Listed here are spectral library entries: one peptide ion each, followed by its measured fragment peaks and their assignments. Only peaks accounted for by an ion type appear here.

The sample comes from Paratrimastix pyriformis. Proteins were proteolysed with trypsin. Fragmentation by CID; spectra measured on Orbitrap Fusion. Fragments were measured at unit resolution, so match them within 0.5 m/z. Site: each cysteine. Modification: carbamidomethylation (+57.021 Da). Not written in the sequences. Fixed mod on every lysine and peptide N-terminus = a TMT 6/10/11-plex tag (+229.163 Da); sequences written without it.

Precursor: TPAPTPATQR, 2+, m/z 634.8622
'303.28' '12' [y2 or a1]
'331.27' '35' [b1]
'471.27' '3' [a3]
'499.24' '9' [b3]
'555.24' '3' [y5-17]
'572.28' '5' [y5]
'625.76' '36' [prec-18^2+]
'697.31' '10' [b5]
'770.30' '12' [y7]
'771.46' '1' [y7 M+1]
'841.37' '3' [y8]
'865.39' '4' [b7]
'938.56' '100' [y9]
'966.57' '3' [b8]
'1094.59' '4' [b9]
Confidence: very high, 99%

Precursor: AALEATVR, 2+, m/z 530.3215
'175.10' '27' [y1]
'257.23' '7' [y2-17]
'273.28' '10' [a1]
'301.23' '17' [b1]
'344.36' '5' [a2]
'372.28' '17' [b2]
'375.33' '5' [y3]
'428.39' '5' [y4-18]
'446.29' '91' [y4]
'485.29' '19' [b3]
'521.28' '45' [prec-18^2+]
'575.26' '8' [y5]
'586.33' '10' [a4]
'614.26' '100' [b4]
'685.30' '33' [b5]
'688.22' '14' [y6]
'742.40' '8' [y7-17]
'759.37' '34' [y7]
'768.37' '25' [b6-18]
'786.39' '48' [b6]
'867.49' '25' [b7-18]
'885.58' '24' [b7]
Confidence: very high, 99%